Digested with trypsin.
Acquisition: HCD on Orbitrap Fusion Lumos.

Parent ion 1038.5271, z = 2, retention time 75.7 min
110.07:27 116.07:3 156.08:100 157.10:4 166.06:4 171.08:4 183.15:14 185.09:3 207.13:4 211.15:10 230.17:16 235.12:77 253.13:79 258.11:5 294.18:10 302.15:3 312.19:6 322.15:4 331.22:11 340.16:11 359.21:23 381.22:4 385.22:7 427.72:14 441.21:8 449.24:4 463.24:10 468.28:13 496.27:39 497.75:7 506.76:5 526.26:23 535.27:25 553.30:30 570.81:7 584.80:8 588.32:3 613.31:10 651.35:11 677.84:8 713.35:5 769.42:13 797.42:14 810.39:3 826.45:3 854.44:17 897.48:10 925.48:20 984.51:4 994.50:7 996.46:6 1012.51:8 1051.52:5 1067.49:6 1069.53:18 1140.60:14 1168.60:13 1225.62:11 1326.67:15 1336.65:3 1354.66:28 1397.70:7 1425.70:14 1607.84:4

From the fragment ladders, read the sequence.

The precursor sits at m/z 1038.5271 with charge 2+, so the neutral mass is 2075.040 Da.

y ions in order from the C-terminus, measured from water plus a proton (19.018):
y1 156.08: +137.06 = H
y2 253.13: +97.05 = P
y3 340.16: +87.03 = S
y4 441.21: +101.05 = T
y6 651.35: +210.14 = a mass that would fit L/I + P
Mass difference, last y ion to MH+: 1424.70 = a stretch that the mass alone does not identify

Starting from a proton (1.007), the b series reads from the N-terminus:
b1 359.21: +358.20 = E with the terminal +229.16
b2 496.27: +137.06 = H
b3 553.30: +57.03 = G
b5 797.42: +244.12 = a mass that would fit F + P, or L/I + M
b6 854.44: +57.02 = G
b7 925.48: +71.04 = A
b8 1012.51: +87.03 = S
b9 1069.53: +57.02 = G
b10 1168.60: +99.07 = V
b11 1225.62: +57.02 = G
b12 1354.66: +129.04 = E
b13 1425.70: +71.04 = A

Together the steps give (tmt)-EHG(244.12 Da)GASGVGEA(210.14 Da)TSPH, with each open stretch written as its mass.

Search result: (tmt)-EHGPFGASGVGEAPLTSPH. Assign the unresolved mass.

- PF: calculated 244.121, observed 244.12
- PL: calculated 210.137, observed 210.14
Whole peptide: calculated 2075.028 Da, measured 2075.040.

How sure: confident, 99%
Marked peaks:
156.08: y1+
253.13: y2+
235.12: y2-H2O+
496.27: b2+
553.30: b3+
1354.66: b12+
110.07: Imm-H
535.27: b9++
359.21: b1+
526.26: b9-H2O++
925.48: b7+
1069.53: b9+
854.44: b6+
230.17: whole tag
1326.67: a12+
797.42: b5+
1425.70: b13+
1140.60: a10+
183.15: internal PL-CO
769.42: a5+
1168.60: b10+
468.28: a2+
1225.62: b11+
340.16: y3+
331.22: a1+
651.35: y6+
294.18: internal PLT-H2O
211.15: internal PL
897.48: a7+
613.31: b11++
441.21: y4+
1012.51: b8+
677.84: b12++
584.80: b10++
994.50: b8-H2O+
1397.70: a13+
312.19: internal PLT
1051.52: b9-H2O+
258.11: internal GEA
713.35: b13++
157.10: internal GV
322.15: y3-H2O+
984.51: a8+
1336.65: b12-H2O+
185.09: internal SP
826.45: a6+
302.15: internal GPF